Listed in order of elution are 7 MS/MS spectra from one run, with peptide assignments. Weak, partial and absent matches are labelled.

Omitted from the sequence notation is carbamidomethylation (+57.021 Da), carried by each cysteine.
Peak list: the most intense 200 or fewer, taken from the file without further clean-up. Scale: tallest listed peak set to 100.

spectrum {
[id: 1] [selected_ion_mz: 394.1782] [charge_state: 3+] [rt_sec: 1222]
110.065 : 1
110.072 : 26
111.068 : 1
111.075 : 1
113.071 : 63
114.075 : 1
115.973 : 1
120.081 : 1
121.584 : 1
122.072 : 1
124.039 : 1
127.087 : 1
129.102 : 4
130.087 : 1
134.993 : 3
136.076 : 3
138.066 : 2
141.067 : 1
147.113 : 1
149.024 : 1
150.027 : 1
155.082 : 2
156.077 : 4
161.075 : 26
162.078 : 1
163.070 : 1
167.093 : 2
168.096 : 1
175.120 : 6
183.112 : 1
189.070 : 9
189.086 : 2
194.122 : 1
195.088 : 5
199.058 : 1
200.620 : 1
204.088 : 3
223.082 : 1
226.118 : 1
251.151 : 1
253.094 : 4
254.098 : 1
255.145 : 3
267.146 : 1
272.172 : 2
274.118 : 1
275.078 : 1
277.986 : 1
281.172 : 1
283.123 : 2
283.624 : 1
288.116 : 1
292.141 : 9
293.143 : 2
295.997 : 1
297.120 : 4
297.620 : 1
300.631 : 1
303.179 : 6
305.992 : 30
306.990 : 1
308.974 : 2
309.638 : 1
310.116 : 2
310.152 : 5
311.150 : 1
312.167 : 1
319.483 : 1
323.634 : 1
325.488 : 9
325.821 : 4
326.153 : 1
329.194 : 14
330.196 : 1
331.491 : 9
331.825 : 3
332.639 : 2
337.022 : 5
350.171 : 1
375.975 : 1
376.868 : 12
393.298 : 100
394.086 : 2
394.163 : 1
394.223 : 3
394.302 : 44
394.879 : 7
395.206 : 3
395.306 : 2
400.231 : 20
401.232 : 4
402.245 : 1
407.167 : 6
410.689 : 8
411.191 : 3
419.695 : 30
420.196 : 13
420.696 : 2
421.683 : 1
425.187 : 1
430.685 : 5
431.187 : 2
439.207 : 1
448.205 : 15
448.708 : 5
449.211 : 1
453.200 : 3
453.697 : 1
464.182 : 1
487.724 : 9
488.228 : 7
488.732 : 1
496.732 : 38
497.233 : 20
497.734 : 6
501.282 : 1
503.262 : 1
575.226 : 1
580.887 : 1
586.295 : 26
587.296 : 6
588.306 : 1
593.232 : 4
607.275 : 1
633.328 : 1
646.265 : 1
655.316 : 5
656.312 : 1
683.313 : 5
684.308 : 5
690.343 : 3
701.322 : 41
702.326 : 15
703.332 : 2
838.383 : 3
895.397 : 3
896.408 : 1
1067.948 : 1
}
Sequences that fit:
1) GMPGHN[Deamidated]GEAGPR (prob. 99%)
Ions assigned:
mz,ion
110.07,immonium H
111.08,immonium H 13C
127.09,int(PG-CO)
155.08,int(PG)
161.08,a2
162.08,a2 13C
167.09,int(GH-CO)
175.12,y1
189.07,b2
195.09,int(GH)
200.62,y4^2
226.12,int(AGP)
253.09,int(HN[Deamidated])
254.10,int(HN[Deamidated]) 13C
255.15,y2-NH3
272.17,y2
292.14,int(PGH)
293.14,int(PGH) 13C
310.12,int(GHN[Deamidated])
312.17,y3-NH3
329.19,y3
330.20,y3 13C
331.49,y10^3
331.83,y10^3 13C
400.23,y4
401.23,y4 13C
407.17,int(PGHN[Deamidated])
410.69,y8-H2O^2
411.19,y8-H2O^2 13C
419.70,y8^2
420.20,y8^2 13C
420.70,y8^2 13C2
448.21,y9^2
448.71,y9^2 13C
449.21,y9^2 13C2
487.72,y10-H2O^2
488.23,y10-H2O^2 13C
488.73,y10-H2O^2 13C2
496.73,y10^2
497.23,y10^2 13C
497.73,y10^2 13C2
586.30,y6
587.30,y6 13C
593.23,int(PGHN[Deamidated]GE)
683.31,y7-H2O
701.32,y7
702.33,y7 13C
703.33,y7 13C2
838.38,y8
895.40,y9
896.41,y9 13C

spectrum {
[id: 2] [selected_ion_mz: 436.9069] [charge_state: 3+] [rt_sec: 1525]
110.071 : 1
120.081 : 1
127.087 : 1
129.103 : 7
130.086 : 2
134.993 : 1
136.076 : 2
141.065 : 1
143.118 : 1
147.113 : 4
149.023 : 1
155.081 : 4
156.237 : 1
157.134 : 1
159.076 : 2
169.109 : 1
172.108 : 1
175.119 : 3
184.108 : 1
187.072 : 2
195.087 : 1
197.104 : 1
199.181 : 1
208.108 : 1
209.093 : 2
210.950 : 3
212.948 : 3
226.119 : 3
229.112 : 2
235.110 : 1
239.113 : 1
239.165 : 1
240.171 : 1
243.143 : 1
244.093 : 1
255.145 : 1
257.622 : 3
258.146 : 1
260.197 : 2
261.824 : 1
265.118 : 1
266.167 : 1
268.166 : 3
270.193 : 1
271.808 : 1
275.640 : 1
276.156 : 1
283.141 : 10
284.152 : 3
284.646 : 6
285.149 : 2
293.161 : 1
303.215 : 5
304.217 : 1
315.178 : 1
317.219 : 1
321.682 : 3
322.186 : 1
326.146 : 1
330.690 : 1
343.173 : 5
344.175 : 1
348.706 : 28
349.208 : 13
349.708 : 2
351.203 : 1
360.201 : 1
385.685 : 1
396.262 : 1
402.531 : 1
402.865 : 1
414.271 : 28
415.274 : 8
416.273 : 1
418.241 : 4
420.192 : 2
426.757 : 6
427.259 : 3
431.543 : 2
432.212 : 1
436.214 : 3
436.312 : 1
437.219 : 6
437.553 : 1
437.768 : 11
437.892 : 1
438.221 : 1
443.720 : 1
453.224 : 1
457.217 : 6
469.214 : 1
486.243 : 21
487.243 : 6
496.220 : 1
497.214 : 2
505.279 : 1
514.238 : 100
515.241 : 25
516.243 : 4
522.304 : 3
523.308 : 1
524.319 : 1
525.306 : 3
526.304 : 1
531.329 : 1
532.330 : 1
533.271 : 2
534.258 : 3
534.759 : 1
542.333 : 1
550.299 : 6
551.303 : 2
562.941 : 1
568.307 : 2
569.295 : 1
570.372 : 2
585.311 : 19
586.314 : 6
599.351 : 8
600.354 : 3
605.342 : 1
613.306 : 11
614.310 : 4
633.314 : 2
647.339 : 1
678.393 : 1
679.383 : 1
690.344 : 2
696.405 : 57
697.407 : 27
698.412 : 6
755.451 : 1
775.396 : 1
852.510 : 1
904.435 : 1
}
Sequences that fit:
1) RGENGVPGQPGIK (prob. 99%)
Ions assigned:
mz,ion
127.09,int(PG-CO)
129.10,y1-H2O
130.09,y1-NH3
147.11,y1
155.08,int(PG)
159.08,int(GE-CO)
187.07,int(GE)
197.10,b2-NH3
226.12,int(QP)
229.11,b4^2
244.09,int(EN)
257.62,b5^2
260.20,y2
268.17,int(PGI)
283.14,int(PGQ)
315.18,a3
317.22,y3
326.15,b3-NH3
343.17,b3
344.18,b3 13C
348.71,y7^2
349.21,y7^2 13C
349.71,y7^2 13C2
396.26,y4-H2O
414.27,y4
415.27,y4 13C
418.24,y9-NH3^2
437.22,int(PGQPG)
457.22,b4
486.24,a5
487.24,a5 13C
497.21,b5-NH3
514.24,b5
515.24,b5 13C
516.24,b5 13C2
525.31,y5-NH3
542.33,y5
550.30,int(PGQPGI)
551.30,int(PGQPGI) 13C
585.31,a6
586.31,a6 13C
599.35,y6
600.35,y6 13C
613.31,b6
614.31,b6 13C
679.38,y7-NH3
696.41,y7
697.41,y7 13C
698.41,y7 13C2

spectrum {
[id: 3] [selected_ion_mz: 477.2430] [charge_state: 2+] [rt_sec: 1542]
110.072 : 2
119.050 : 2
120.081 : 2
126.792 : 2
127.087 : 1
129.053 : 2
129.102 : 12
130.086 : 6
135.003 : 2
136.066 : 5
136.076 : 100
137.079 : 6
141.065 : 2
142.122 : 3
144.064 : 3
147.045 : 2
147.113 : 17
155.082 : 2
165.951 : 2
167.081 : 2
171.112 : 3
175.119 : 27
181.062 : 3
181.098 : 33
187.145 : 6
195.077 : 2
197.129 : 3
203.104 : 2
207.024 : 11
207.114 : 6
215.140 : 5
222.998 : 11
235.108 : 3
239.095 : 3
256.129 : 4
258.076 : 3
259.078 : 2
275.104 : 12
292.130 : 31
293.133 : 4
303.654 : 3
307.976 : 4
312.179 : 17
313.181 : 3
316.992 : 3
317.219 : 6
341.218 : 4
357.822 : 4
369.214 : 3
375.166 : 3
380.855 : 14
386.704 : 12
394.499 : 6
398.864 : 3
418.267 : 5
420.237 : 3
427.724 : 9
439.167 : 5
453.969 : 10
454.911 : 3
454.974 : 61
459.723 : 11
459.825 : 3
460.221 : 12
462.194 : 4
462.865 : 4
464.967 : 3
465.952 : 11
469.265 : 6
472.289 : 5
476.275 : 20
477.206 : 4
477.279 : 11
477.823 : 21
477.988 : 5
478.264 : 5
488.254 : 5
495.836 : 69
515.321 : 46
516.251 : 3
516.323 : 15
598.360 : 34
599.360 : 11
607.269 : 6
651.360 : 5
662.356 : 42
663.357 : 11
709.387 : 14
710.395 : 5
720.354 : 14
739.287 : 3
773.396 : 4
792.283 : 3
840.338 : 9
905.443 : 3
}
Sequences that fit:
1) YQM[Oxidation]PTGIK (prob. 99%)
Ions assigned:
mz,ion
129.10,y1-H2O
130.09,y1-NH3
136.08,immonium Y
137.08,immonium Y 13C
147.11,y1
256.13,int(PTG)
275.10,b2-NH3
292.13,b2
293.13,b2 13C
317.22,y3
369.21,int(PTGI)
375.17,b3-CH4SO
386.70,y7-H2O^2
418.27,y4
439.17,b3
515.32,y5
516.32,y5 13C
598.36,y6-CH4SO
599.36,y6-CH4SO 13C
662.36,y6
663.36,y6 13C
773.40,y7-NH3

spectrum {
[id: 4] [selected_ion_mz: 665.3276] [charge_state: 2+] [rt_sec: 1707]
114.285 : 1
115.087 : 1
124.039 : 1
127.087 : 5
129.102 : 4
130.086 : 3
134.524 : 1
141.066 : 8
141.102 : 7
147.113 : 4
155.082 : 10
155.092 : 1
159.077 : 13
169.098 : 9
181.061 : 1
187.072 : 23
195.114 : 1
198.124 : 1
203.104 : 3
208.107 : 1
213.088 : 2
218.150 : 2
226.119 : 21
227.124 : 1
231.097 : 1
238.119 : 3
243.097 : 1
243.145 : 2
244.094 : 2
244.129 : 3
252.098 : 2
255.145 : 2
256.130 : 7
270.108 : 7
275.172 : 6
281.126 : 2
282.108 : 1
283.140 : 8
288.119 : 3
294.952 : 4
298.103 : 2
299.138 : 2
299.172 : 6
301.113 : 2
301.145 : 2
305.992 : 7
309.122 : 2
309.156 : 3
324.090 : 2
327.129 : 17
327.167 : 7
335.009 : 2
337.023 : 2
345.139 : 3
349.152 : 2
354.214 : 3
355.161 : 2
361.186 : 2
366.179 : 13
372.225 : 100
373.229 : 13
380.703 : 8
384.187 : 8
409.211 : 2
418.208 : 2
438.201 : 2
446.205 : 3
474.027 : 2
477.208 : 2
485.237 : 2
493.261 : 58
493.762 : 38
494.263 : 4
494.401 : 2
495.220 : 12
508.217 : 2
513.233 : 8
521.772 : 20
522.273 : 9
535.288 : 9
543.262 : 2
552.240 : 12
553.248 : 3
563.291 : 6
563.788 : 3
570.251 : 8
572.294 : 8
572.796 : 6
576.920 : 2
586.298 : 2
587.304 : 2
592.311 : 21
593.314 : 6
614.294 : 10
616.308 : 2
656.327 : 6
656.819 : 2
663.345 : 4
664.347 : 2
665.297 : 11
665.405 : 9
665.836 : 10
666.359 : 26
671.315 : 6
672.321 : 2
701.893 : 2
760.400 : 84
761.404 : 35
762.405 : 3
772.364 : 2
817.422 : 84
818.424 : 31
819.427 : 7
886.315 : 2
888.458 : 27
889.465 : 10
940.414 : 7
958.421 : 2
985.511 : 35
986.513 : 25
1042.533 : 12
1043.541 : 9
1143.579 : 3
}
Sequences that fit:
1) GETGPAGPAGYPGAK (prob. 99%)
Ions assigned:
mz,ion
127.09,int(GP-CO)
129.10,y1-H2O
130.09,y1-NH3
141.10,int(PA-CO)
147.11,y1
155.08,int(GP)
159.08,a2
169.10,int(PA)
187.07,b2
203.10,int(ET-CO)
213.09,int(ET-H2O)
218.15,y2
226.12,int(GPA)
227.12,int(GPA) 13C
231.10,int(ET)
238.12,int(TGP-H2O)
256.13,int(TGP)
270.11,b3-H2O
275.17,y3
283.14,int(GPAG)
288.12,b3
327.13,b4-H2O
327.17,int(TGPA)
345.14,b4
354.21,y4-H2O
372.23,y4
373.23,y4 13C
380.70,y8^2
409.21,y9^2
485.24,a6
493.26,y11^2
493.76,y11^2 13C
494.26,y11^2 13C2
495.22,b6-H2O
513.23,b6
521.77,y12^2
522.27,y12^2 13C
535.29,y5
552.24,b7-H2O
553.25,b7-H2O 13C
563.29,y13-H2O^2
563.79,y13-H2O^2 13C
570.25,b7
572.29,y13^2
572.80,y13^2 13C
592.31,y6
593.31,y6 13C
656.33,p-H2O^2
656.82,p-NH3^2
663.35,y7
664.35,y7 13C
760.40,y8
761.40,y8 13C
762.41,y8 13C2
817.42,y9
818.42,y9 13C
819.43,y9 13C2
888.46,y10
889.47,y10 13C
940.41,b11-H2O
958.42,b11
985.51,y11
986.51,y11 13C
1042.53,y12
1043.54,y12 13C
1143.58,y13

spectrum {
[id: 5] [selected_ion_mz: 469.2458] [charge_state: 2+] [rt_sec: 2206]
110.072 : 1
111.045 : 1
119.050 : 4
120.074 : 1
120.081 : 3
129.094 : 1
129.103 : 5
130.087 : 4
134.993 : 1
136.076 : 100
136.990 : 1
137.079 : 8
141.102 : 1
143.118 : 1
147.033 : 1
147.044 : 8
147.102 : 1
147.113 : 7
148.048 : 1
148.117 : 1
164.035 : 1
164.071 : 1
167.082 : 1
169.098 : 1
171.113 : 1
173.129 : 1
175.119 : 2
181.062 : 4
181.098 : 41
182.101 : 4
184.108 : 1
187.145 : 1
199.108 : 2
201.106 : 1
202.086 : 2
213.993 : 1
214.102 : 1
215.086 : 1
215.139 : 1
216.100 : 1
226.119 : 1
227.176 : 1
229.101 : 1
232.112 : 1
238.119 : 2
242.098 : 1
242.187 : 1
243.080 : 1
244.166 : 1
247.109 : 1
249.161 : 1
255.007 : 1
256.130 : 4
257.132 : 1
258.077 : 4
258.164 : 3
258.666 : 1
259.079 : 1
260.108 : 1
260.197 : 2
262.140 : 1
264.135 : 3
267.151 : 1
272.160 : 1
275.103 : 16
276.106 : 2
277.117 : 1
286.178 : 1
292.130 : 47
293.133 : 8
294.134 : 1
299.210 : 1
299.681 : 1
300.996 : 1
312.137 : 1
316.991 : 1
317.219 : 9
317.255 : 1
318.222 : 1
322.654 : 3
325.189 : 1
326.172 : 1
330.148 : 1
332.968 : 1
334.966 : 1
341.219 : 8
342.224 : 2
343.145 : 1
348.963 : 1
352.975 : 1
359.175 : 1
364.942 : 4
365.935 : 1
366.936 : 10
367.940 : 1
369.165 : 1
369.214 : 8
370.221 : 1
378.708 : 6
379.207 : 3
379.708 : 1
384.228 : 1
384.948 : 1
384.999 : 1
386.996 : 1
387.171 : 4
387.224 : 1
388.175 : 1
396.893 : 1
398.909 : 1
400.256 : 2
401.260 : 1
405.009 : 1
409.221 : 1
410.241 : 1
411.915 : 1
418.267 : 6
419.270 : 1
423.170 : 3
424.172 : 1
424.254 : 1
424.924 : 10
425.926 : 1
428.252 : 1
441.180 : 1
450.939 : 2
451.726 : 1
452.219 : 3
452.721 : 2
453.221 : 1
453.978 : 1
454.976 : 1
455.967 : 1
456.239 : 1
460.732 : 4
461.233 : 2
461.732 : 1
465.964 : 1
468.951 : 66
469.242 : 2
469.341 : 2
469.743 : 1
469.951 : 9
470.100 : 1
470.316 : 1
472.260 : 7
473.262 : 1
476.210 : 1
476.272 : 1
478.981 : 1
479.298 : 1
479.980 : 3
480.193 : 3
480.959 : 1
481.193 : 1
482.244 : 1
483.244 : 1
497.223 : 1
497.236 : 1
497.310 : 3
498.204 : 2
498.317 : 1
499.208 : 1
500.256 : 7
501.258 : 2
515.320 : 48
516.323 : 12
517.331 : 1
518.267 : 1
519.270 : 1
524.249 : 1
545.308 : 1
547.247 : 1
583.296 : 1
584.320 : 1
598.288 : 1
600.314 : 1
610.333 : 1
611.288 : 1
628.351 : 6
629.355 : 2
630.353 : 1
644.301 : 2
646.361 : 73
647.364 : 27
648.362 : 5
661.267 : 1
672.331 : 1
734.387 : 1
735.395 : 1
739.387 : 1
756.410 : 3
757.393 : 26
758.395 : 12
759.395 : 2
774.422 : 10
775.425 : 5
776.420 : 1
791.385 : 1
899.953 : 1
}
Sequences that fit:
1) YQMPTGIK (prob. 99%)
Ions assigned:
mz,ion
129.10,y1-H2O
130.09,y1-NH3
136.08,immonium Y
137.08,immonium Y 13C
143.12,int(GI-CO)
147.11,y1
148.12,y1 13C
171.11,int(GI)
181.10,int(PT-H2O)
182.10,int(PT-H2O) 13C
199.11,int(PT)
201.11,int(MP-CO)
229.10,int(MP)
232.11,int(QM-CO)
238.12,int(PTG-H2O)
242.19,y2-H2O
249.16,y5-H2O^2
256.13,int(PTG)
257.13,int(PTG) 13C
258.16,y5^2
258.67,y5^2 13C
260.11,int(QM)
260.20,y2
264.14,a2
272.16,int(TGI)
275.10,b2-NH3
276.11,b2-NH3 13C
292.13,b2
293.13,b2 13C
294.13,b2 13C2
299.21,y3-H2O
312.14,int(MPT-H2O)
317.22,y3
318.22,y3 13C
330.15,int(MPT)
369.21,int(PTGI)
370.22,int(PTGI) 13C
378.71,y7-H2O^2
379.21,y7-H2O^2 13C
379.71,y7-H2O^2 13C2
387.17,int(MPTG)
388.18,int(MPTG) 13C
400.26,y4-H2O
401.26,y4-H2O 13C
418.27,y4
419.27,y4 13C
423.17,b3
424.17,b3 13C
460.73,p-NH3^2
461.23,p-NH3^2 13C
461.73,p-NH3^2 13C2
469.24,p^2
469.74,p^2 13C
497.31,y5-H2O
498.32,y5-H2O 13C
515.32,y5
516.32,y5 13C
517.33,y5 13C2
628.35,y6-H2O
629.36,y6-H2O 13C
630.35,y6-H2O 13C2
646.36,y6
647.36,y6 13C
648.36,y6 13C2
661.27,b6-NH3
756.41,y7-H2O
757.39,y7-NH3
758.40,y7-NH3 13C
759.40,y7-NH3 13C2
774.42,y7
775.43,y7 13C
791.39,b7

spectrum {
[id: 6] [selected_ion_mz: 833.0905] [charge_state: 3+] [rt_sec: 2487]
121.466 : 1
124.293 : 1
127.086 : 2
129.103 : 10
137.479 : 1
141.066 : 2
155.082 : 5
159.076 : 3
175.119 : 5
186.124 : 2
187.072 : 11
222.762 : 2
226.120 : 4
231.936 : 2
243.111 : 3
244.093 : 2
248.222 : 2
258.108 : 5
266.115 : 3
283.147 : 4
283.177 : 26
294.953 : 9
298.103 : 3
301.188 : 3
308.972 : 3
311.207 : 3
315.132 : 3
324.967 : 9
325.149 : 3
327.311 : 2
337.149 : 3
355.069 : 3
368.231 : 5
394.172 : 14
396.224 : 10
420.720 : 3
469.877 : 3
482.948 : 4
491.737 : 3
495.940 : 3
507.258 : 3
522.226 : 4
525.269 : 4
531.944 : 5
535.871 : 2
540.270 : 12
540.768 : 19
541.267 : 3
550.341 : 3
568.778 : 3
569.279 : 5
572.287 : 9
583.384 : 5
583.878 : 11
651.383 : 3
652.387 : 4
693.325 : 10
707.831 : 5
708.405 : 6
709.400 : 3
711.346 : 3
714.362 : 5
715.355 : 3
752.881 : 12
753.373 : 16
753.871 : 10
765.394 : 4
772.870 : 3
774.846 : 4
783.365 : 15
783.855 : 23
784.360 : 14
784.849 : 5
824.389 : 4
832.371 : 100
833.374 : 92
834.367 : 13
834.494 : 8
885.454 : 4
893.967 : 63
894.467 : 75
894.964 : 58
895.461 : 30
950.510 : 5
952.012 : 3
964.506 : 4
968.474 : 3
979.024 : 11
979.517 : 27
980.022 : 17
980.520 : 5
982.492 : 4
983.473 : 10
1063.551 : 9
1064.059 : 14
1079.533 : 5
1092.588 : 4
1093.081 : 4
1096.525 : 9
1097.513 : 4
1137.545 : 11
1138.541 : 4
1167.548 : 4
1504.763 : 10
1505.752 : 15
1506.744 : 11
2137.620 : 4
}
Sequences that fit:
1) GEQ[Deamidated]GPAGLPGKPGLTGPPGNMGPQGPK (prob. 70%)
2) GEQGPAGLPGKPGLTGPPGNMGPQGPK via the M+1 peak (prob. 20%)
The 1 Da shift has two readings: isotope or deamidation.
Ions assigned, assuming the first:
mz,ion
129.10,y1-H2O
159.08,a2
187.07,b2
226.12,int(GPA)
283.18,y3-H2O
298.10,b3-H2O
301.19,y3
540.27,y11^2
568.78,y12^2
693.33,b8-H2O
714.36,y7
752.88,y16^2
885.45,y19-NH3^2
893.97,y19^2
894.47,y19^2 13C
894.96,y19^2 13C2
895.46,y19^2 13C3
950.51,y20^2
979.02,y21^2
1079.53,y11
1504.76,y16

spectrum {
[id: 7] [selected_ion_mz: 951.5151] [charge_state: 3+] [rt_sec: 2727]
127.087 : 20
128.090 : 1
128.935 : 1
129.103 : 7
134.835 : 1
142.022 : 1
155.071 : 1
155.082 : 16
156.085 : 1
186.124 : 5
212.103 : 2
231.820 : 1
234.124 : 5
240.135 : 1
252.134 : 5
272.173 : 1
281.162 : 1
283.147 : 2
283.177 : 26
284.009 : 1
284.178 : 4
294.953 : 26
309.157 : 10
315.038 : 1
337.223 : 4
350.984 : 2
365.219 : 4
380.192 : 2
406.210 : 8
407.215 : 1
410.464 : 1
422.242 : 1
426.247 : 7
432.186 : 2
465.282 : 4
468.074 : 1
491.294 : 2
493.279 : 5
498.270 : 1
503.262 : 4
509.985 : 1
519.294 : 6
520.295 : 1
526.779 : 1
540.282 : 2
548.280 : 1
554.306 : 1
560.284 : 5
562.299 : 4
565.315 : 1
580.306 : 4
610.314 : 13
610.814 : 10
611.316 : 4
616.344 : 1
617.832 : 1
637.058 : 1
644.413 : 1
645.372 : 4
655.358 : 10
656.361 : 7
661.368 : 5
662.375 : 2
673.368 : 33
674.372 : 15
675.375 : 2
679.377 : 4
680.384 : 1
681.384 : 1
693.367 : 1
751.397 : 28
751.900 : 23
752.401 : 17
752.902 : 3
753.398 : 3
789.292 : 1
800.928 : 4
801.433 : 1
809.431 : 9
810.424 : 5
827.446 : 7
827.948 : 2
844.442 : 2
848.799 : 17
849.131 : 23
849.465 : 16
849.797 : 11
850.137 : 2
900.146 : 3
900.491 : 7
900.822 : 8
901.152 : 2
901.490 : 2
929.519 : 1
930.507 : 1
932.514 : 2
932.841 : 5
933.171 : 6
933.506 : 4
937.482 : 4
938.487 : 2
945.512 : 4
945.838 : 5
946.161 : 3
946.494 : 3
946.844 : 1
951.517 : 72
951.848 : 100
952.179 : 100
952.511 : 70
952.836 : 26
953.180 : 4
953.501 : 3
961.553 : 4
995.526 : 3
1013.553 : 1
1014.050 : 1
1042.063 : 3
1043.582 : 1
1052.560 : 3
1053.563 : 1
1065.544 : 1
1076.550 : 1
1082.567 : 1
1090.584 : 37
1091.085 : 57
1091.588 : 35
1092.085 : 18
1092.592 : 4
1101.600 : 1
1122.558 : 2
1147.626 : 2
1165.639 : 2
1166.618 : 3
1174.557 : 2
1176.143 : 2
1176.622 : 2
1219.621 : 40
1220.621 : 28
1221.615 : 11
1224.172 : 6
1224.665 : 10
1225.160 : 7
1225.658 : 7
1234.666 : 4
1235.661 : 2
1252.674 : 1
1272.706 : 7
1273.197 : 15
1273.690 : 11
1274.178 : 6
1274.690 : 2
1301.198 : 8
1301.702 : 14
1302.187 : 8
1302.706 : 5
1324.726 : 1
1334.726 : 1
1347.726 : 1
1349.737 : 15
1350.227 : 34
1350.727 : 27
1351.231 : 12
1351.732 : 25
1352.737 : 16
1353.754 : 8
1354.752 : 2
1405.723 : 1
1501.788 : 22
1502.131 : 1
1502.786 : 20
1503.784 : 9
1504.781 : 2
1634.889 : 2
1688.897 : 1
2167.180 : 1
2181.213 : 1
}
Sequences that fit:
1) GPPGPPGIPGPAGISVPGKPGQQGPTGAPGPR (prob. 90%)
2) PGPGPPGIPGPAGISVPGKPGQQGPTGAPGPR (prob. 5%)
The peaks leave doubt about the order of one residue pair.
Ions assigned, assuming the first:
mz,ion
127.09,a2
128.09,a2 13C
155.08,b2
156.09,b2 13C
186.12,int(GK)
234.12,b3-H2O
252.13,b3
272.17,y2
281.16,a4
283.18,int(PGK)
284.18,int(PGK) 13C
309.16,b4
365.22,int(PPGI)
380.19,int(PGPAG)
406.21,b5
407.22,b5 13C
422.24,int(PGIPG)
426.25,y4
493.28,int(PGPAGI)
503.26,b6
519.29,int(PGPPGI)
520.30,int(PGPPGI) 13C
554.31,y6
560.28,b7
610.31,y13^2
610.81,y13^2 13C
611.32,y13^2 13C2
645.37,a8
655.36,y7
656.36,y7 13C
673.37,b8
674.37,b8 13C
675.38,b8 13C2
751.40,y16^2
751.90,y16^2 13C
752.40,y16^2 13C2
752.90,y16^2 13C3
800.93,y17^2
801.43,y17^2 13C
809.43,y9
827.45,b10
844.44,y18^2
937.48,y10
938.49,y10 13C
945.51,p-H2O^3
945.84,p-H2O^3 13C
951.52,p^3
951.85,p^3 13C
952.18,p^3 13C2
952.51,p^3 13C3
995.53,b12
1013.55,y22^2
1014.05,y22^2 13C
1042.06,y23^2
1052.56,b13
1053.56,b13 13C
1065.54,y11
1090.58,y24^2
1091.09,b25-NH3^2
1091.59,b25-NH3^2 13C
1092.09,b25-NH3^2 13C2
1092.59,b25-NH3^2 13C3
1122.56,y12
1147.63,b14-H2O
1165.64,b14
1166.62,y26-H2O^2
1219.62,y13
1220.62,y13 13C
1221.62,y13 13C2
1224.17,y27^2
1224.67,y27^2 13C
1225.16,y27^2 13C2
1225.66,y27^2 13C3
1234.67,b15-H2O
1235.66,b15-H2O 13C
1252.67,b15
1272.71,y28^2
1273.20,y28^2 13C
1273.69,y28^2 13C2
1301.20,y29^2
1301.70,y29^2 13C
1347.73,y14
1349.74,y30^2
1350.23,y30^2 13C
1350.73,y30^2 13C2
1351.23,y30^2 13C3
1501.79,y16
1502.79,y16 13C
1503.78,y16 13C2
1504.78,y16 13C3

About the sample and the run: The sample was obtained from Homo sapiens. Cleavage enzyme: trypsin. Fragmentation method: HCD.